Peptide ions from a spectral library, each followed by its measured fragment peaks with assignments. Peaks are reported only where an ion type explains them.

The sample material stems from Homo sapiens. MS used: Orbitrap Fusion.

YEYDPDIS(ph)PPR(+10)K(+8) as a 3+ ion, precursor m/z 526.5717
```
mz = 136.074 | intensity = 99 | assignment = imm. Y
mz = 137.115 | intensity = 5 | assignment = y(1)-18
mz = 185.090 | intensity = 5 | assignment = internal DP-28
mz = 213.084 | intensity = 19 | assignment = internal DP
mz = 251.099 | intensity = 13 | assignment = internal YD-28
mz = 258.171 | intensity = 5 | assignment = y(4)^2+
mz = 265.115 | intensity = 64 | assignment = a(2)
mz = 275.099 | intensity = 5 | assignment = b(2)-18
mz = 279.094 | intensity = 7 | assignment = internal YD
mz = 292.681 | intensity = 7 | assignment = y(5)-98^2+
mz = 293.109 | intensity = 26 | assignment = b(2)
mz = 326.167 | intensity = 4 | assignment = internal PDI
mz = 328.107 | intensity = 5 | assignment = internal DPD
mz = 349.222 | intensity = 19 | assignment = y(6)-98^2+
mz = 406.737 | intensity = 5 | assignment = y(7)-98^2+
mz = 418.285 | intensity = 3 | assignment = y(3)
mz = 455.261 | intensity = 100 | assignment = y(8)-98^2+
mz = 497.321 | intensity = 3 | assignment = y(4)-18
mz = 504.249 | intensity = 19 | assignment = y(8)^2+
mz = 512.774 | intensity = 11 | assignment = y(9)-98^2+
mz = 515.334 | intensity = 35 | assignment = y(4)
mz = 571.201 | intensity = 2 | assignment = b(4)
mz = 584.355 | intensity = 12 | assignment = y(5)-98
mz = 594.305 | intensity = 10 | assignment = y(10)-98^2+
mz = 658.825 | intensity = 3 | assignment = y(11)-98^2+
mz = 682.336 | intensity = 6 | assignment = y(5)
mz = 697.436 | intensity = 23 | assignment = y(6)-98
mz = 795.416 | intensity = 3 | assignment = y(6)
mz = 812.458 | intensity = 13 | assignment = y(7)-98
mz = 909.510 | intensity = 25 | assignment = y(8)-98
mz = 910.501 | intensity = 6 | assignment = y(8)-98 13C
mz = 1007.480 | intensity = 5 | assignment = y(8)
mz = 1024.542 | intensity = 5 | assignment = y(9)-98
```
Chance of being right: 99%

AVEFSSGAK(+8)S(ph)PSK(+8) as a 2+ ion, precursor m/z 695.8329
```
mz = 120.079 | intensity = 11 | assignment = imm. F
mz = 137.114 | intensity = 28 | assignment = y(1)-18
mz = 143.116 | intensity = 100 | assignment = a(2)
mz = 155.125 | intensity = 16 | assignment = y(1)
mz = 171.110 | intensity = 79 | assignment = b(2)
mz = 300.151 | intensity = 41 | assignment = b(3)
mz = 339.207 | intensity = 29 | assignment = y(3)
mz = 408.228 | intensity = 84 | assignment = y(4)-98
mz = 423.733 | intensity = 19 | assignment = y(9)-98^2+
mz = 497.263 | intensity = 20 | assignment = y(10)-98^2+
mz = 506.203 | intensity = 9 | assignment = y(4)
mz = 561.790 | intensity = 12 | assignment = y(11)-98^2+
mz = 601.768 | intensity = 18 | assignment = y(11)-18^2+
mz = 672.389 | intensity = 12 | assignment = y(7)-98
mz = 759.422 | intensity = 27 | assignment = y(8)-98
mz = 770.357 | intensity = 25 | assignment = y(7)
mz = 846.446 | intensity = 34 | assignment = y(9)-98
mz = 857.393 | intensity = 24 | assignment = y(8)
mz = 944.428 | intensity = 33 | assignment = y(9)
mz = 993.514 | intensity = 23 | assignment = y(10)-98
mz = 1091.492 | intensity = 27 | assignment = y(10)
```
Chance of being right: 95%

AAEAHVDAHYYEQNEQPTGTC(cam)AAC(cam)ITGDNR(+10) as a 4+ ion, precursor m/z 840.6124
```
mz = 133.041 | intensity = 15 | assignment = imm. C(cam)
mz = 136.072 | intensity = 15 | assignment = imm. Y
mz = 171.112 | intensity = 9 | assignment = internal PT-28
mz = 185.125 | intensity = 10 | assignment = y(1)
mz = 199.105 | intensity = 12 | assignment = internal PT
mz = 299.167 | intensity = 60 | assignment = y(2)
mz = 357.170 | intensity = 9 | assignment = internal PTGT
mz = 372.147 | intensity = 8 | assignment = internal EQN
mz = 414.189 | intensity = 13 | assignment = y(3)
mz = 451.708 | intensity = 10 | assignment = b(9)^2+
mz = 471.210 | intensity = 43 | assignment = y(4)
mz = 480.217 | intensity = 9 | assignment = b(5)
mz = 572.257 | intensity = 100 | assignment = y(5)
mz = 579.282 | intensity = 9 | assignment = b(6)
mz = 588.240 | intensity = 9 | assignment = internal PTGTC(cam)A
mz = 679.284 | intensity = 17 | assignment = b(12)^2+
mz = 685.338 | intensity = 44 | assignment = y(6)
mz = 694.306 | intensity = 14 | assignment = b(7)
mz = 743.314 | intensity = 31 | assignment = b(13)^2+
mz = 752.323 | intensity = 15 | assignment = y(14)^2+
mz = 791.823 | intensity = 8 | assignment = b(14)-17^2+
mz = 800.331 | intensity = 20 | assignment = b(14)^2+
mz = 845.366 | intensity = 68 | assignment = y(7)
mz = 864.848 | intensity = 38 | assignment = b(15)^2+
mz = 902.390 | intensity = 10 | assignment = b(9)
mz = 916.399 | intensity = 57 | assignment = y(8)
mz = 928.878 | intensity = 49 | assignment = b(16)^2+
mz = 929.379 | intensity = 72 | assignment = y(17)-17^2+
mz = 987.436 | intensity = 32 | assignment = y(9)
mz = 1065.453 | intensity = 12 | assignment = b(10)
mz = 1066.443 | intensity = 8 | assignment = y(19)^2+
mz = 1147.464 | intensity = 20 | assignment = y(10)
mz = 1228.514 | intensity = 9 | assignment = b(11)
mz = 1229.519 | intensity = 11 | assignment = y(21)^2+
mz = 1249.504 | intensity = 9 | assignment = b(23)-17^2+
mz = 1305.512 | intensity = 17 | assignment = y(12)
mz = 1306.531 | intensity = 11 | assignment = y(12) 13C
mz = 1357.561 | intensity = 9 | assignment = b(12)
```
Chance of being right: 99%

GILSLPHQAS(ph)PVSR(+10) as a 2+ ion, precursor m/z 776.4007
```
mz = 143.116 | intensity = 15 | assignment = a(2)
mz = 171.110 | intensity = 13 | assignment = b(2)
mz = 173.126 | intensity = 6 | assignment = internal LS-28
mz = 185.125 | intensity = 10 | assignment = y(1)
mz = 201.121 | intensity = 10 | assignment = internal LS
mz = 235.115 | intensity = 16 | assignment = internal PH
mz = 272.156 | intensity = 8 | assignment = y(2)
mz = 284.193 | intensity = 10 | assignment = b(3)
mz = 353.213 | intensity = 41 | assignment = b(4)-18
mz = 363.174 | intensity = 6 | assignment = internal PHQ
mz = 371.224 | intensity = 24 | assignment = b(4)
mz = 437.227 | intensity = 7 | assignment = y(8)-98^2+
mz = 466.297 | intensity = 6 | assignment = b(5)-18
mz = 468.273 | intensity = 41 | assignment = y(4)
mz = 485.751 | intensity = 28 | assignment = y(9)-98^2+
mz = 534.738 | intensity = 24 | assignment = y(9)^2+
mz = 537.291 | intensity = 10 | assignment = y(5)-98
mz = 608.327 | intensity = 14 | assignment = y(6)-98
mz = 691.334 | intensity = 6 | assignment = y(12)^2+
mz = 727.395 | intensity = 26 | assignment = precursor-98^2+
mz = 736.384 | intensity = 16 | assignment = y(7)-98
mz = 817.335 | intensity = 7 | assignment = y(7)-17
mz = 970.490 | intensity = 100 | assignment = y(9)-98
mz = 986.517 | intensity = 8 | assignment = b(10)-98
mz = 1050.453 | intensity = 6 | assignment = y(9)-18
mz = 1068.462 | intensity = 34 | assignment = y(9)
mz = 1170.599 | intensity = 13 | assignment = y(11)-98
```
Chance of being right: 99%